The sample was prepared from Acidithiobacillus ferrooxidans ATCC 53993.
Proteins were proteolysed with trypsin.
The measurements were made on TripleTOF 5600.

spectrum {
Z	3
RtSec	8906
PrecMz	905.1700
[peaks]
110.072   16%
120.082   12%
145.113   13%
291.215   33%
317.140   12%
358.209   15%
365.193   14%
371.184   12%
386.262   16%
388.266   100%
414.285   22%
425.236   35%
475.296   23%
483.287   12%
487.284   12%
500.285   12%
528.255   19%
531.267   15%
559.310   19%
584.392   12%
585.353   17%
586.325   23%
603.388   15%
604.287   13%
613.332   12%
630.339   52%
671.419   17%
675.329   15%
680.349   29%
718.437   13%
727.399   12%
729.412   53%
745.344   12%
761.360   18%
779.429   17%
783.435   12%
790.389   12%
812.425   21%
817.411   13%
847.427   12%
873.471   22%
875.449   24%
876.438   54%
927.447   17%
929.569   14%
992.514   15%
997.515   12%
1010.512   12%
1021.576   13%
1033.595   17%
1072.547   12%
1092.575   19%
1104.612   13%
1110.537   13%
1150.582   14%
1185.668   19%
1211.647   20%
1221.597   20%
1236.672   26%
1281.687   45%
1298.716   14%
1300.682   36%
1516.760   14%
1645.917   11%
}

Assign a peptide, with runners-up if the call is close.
{"(itraq4)-GPPYAVM(ox)PVIDPIVAGTGFSPVPK(itraq4)": "99%"}

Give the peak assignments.
y2 at 388.266 | b7 at 876.438 | b6 at 729.412 | b5 at 630.339 | b11 at 1300.682 | y1 at 291.215 | b11-CH4SO at 1236.672 | b4 at 559.310 | b10 at 1185.668 | y9 at 1033.595 | y5 at 671.419 | y10 at 1104.612 | Imm-F at 120.082 | y4 at 584.392 | b9 at 1072.547